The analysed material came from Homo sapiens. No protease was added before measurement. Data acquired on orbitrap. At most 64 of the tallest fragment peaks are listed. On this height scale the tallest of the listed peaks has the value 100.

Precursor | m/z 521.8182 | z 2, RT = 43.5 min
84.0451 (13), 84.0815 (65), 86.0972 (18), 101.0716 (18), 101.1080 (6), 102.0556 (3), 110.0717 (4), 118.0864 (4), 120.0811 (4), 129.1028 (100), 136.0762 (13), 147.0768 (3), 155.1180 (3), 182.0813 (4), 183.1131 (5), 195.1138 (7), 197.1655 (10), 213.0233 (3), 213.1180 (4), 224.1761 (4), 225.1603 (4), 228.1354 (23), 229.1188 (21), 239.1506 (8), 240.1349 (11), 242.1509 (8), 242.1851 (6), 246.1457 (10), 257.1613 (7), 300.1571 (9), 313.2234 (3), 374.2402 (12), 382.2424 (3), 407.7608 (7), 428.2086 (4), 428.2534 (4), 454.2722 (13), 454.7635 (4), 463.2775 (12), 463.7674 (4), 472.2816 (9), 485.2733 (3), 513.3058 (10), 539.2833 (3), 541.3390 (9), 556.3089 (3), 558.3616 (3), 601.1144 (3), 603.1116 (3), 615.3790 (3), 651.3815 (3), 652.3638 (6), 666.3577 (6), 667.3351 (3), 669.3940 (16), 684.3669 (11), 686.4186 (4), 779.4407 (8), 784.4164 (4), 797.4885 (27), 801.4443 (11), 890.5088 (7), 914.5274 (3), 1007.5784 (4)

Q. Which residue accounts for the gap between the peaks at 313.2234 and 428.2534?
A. The interval measures 115.0300 and matches aspartate (D), residue mass 115.0269.

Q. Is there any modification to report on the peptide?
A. No, nothing to report.

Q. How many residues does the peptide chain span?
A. The peptide is 9 residues long.

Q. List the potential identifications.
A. {"KLADLQKQV": "99%"}

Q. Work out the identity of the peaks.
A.
84.05  imm(Q-17)
84.08  imm(K-17)
86.10  imm(L/I)
101.07  imm(Q)
101.11  a1
118.09  y1
224.18  b2-18
225.16  b2-17
228.14  y2-18
229.12  y2-17
242.19  b2
246.15  y2
300.16  int(LAD)
313.22  b3
374.24  y3
428.25  b4
454.27  b8-18^2
454.76  b8-17^2
463.28  b8^2
485.27  y4-17
513.31  prec-17^2
541.34  b5
615.38  y5
651.38  b6-18
652.36  b6-17
669.39  b6
784.42  y7-17
797.49  b7
801.44  y7
914.53  y8

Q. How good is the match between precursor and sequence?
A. Theoretical m/z 521.8164; mass error +3.5 ppm.

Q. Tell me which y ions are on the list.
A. y1, y2, y3, y5, y7 and y8.

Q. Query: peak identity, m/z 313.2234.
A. That's b3 at m/z 313.2234, in other words the first 3 residues (KLA), charge 1+.